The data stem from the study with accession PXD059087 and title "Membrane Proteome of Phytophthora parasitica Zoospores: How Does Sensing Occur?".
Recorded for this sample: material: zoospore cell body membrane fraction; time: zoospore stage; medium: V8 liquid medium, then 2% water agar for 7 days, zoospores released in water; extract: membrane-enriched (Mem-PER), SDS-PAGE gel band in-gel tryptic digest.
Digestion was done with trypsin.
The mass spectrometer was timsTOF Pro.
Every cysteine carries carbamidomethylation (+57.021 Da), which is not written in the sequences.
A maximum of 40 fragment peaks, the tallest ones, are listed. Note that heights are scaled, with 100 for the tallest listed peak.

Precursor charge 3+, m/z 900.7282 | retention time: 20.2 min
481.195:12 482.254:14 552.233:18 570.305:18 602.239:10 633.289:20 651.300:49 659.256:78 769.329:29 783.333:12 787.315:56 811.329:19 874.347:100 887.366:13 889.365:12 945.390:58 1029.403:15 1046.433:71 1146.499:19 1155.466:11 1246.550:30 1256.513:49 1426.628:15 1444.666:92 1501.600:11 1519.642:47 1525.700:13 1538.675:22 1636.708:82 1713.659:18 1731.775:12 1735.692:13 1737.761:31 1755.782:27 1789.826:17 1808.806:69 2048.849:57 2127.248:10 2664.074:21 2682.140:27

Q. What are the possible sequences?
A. TYTDAVCGTGETPTTVTASQGTNHAC
P(correct): 0.99

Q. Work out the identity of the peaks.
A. 481.195 b4, 552.233 b5, 602.239 y5, 633.289 b6-H2O, 651.300 b6, 659.256 y6, 783.333 a7, 787.315 y7, 811.329 b7, 874.347 y8, 945.390 y9, 1029.403 y10-NH3, 1046.433 y10, 1155.466 b11, 1246.550 y12, 1256.513 b12, 1426.628 y14-H2O, 1444.666 y14, 1636.708 b16-H2O, 1731.775 y17, 1737.761 b17-H2O, 1755.782 b17, 1808.806 b18-H2O

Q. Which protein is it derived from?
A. Uncharacterized protein (AM587_10004340, A0A0W8CW84), residues 802 to 827.